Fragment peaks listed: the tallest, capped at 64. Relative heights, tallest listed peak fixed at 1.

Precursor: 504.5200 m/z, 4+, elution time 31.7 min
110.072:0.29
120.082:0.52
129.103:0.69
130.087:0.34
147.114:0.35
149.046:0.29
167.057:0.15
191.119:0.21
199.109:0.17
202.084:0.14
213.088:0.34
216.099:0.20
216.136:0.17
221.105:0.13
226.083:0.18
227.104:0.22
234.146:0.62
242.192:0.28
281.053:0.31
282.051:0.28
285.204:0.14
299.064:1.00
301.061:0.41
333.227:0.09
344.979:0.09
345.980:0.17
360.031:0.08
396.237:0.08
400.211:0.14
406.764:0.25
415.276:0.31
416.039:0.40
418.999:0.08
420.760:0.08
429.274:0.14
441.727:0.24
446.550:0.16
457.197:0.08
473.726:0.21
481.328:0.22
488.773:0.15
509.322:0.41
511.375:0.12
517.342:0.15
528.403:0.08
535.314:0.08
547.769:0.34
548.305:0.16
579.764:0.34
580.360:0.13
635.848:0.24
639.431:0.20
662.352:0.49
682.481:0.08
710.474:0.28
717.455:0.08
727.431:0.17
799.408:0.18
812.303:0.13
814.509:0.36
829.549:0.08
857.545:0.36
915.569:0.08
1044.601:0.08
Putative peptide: RKILQAFPDM[Oxidation]HNSNISK, 0.99
Explained intensity: 44% | Bond coverage: 11 of 16 | Observed mass: 2014.051 Da
What each peak is: 147.114 y1 | 234.146 y2 | 548.305 y5 | 662.352 y6 | 799.408 y7 | 400.211 y7 2+ | 473.726 y8 2+ | 579.764 y10 2+ | 285.204 b2 | 511.375 b4 | 639.431 b5 | 710.474 b6 | 857.545 b7 | 429.274 b7 2+ | 535.314 b9 2+ | 129.103 y1-H2O | 130.087 y1-NH3 | 216.136 y2-H2O | 441.727 y8-CH4SO 2+ | 547.769 y10-CH4SO 2+ | 420.760 b7-NH3 2+ | 682.481 a6 | 829.549 a7 | 110.072 imm H | 120.082 imm F

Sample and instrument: Species sampled: Homo sapiens. The peptides result from digestion with trypsin. Fragmentation used: HCD.